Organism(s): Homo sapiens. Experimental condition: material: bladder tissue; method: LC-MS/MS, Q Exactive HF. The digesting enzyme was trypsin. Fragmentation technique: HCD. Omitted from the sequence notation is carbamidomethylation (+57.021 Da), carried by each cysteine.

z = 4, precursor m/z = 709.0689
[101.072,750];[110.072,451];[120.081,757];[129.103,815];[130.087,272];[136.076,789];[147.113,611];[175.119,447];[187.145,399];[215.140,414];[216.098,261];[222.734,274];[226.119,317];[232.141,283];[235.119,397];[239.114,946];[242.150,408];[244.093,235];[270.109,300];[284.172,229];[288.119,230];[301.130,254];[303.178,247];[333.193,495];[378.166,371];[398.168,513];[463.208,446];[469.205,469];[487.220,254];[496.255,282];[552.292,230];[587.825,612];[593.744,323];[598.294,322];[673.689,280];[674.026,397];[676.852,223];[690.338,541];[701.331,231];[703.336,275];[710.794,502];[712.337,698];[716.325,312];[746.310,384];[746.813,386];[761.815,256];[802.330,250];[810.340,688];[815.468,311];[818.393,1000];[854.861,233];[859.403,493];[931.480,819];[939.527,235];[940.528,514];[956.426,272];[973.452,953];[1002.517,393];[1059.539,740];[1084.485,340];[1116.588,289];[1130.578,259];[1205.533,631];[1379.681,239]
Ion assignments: 973.452 is y8; 239.114 is b2; 129.103 is y1-H2O; 136.076 is imm(Y); 120.081 is imm(F); 101.072 is imm(Q); 712.337 is y6; 810.340 is b14^2+; 147.113 is y1; 710.794 is b12^2+; 859.403 is y7; 110.072 is imm(H); 746.813 is b13^2+ M+1; 746.310 is b13^2+; 1084.485 is y9-NH3; 593.744 is b10^2+; 598.294 is y5; 130.087 is y1-NH3; 956.426 is y8-NH3; 284.172 is y2
Top hit: THM(ox)ADENKNEYAAQLQNFNGEQHK [90%]
Modified residues: oxidation on M3
Elemental formula: C118H177N37O43S
Calculated monoisotopic mass: 2832.2522 Da
Organism: Homo sapiens
Order taken from the database: T1-H2, M3-E10, Y11-A12, L15-Q16, G20-Q22